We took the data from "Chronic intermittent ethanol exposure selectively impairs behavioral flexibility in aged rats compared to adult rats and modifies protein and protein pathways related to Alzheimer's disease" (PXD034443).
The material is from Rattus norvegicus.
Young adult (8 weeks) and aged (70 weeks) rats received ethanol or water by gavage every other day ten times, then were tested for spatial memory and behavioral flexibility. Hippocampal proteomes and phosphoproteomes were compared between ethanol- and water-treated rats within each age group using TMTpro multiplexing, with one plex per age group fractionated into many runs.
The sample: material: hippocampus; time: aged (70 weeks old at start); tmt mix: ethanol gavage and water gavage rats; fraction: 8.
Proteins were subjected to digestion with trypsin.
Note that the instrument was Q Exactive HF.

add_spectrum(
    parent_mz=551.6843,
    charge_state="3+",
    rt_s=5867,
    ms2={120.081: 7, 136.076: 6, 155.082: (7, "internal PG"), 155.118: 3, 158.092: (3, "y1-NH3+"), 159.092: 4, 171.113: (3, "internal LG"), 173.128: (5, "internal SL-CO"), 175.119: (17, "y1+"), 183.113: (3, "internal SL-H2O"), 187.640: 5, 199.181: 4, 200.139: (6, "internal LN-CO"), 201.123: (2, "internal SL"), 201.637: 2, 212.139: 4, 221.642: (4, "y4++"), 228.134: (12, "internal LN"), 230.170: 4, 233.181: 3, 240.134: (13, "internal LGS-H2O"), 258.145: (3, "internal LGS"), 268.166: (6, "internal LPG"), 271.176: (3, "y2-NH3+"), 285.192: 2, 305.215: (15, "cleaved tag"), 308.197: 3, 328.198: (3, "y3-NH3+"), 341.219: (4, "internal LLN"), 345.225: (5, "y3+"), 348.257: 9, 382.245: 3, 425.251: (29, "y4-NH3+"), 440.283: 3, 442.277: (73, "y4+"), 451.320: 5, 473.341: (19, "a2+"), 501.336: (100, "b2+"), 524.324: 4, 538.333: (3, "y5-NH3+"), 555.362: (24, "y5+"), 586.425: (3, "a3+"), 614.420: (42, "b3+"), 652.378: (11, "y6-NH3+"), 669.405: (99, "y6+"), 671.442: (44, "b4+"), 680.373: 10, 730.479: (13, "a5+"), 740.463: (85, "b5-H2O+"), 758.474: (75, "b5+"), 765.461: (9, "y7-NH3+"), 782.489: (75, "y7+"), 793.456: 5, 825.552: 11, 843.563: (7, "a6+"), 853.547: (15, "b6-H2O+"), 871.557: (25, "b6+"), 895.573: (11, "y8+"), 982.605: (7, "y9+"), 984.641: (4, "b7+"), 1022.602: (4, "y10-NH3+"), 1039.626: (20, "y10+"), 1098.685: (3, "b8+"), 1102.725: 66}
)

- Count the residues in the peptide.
  It contains 13 residues.

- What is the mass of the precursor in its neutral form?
  1652.031 Da [(m/z − 1.00728) × 3].

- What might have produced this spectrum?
  1. (tmtpro)-PVLGSLLNLPGIR (prob. 0.99)

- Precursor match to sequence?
  The mass error is +0.1 ppm, as the calculated m/z is 551.6843.

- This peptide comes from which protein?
  Golgi transport 1B (Golt1b, B0BNB0), residues 113 to 125.

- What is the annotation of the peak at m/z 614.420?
  The ion at m/z 614.420 is b3+, corresponding to the first 3 residues (PVL), charge 1+.

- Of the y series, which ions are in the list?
  y1, y3, y4, y5, y6, y7, y8, y9 and y10.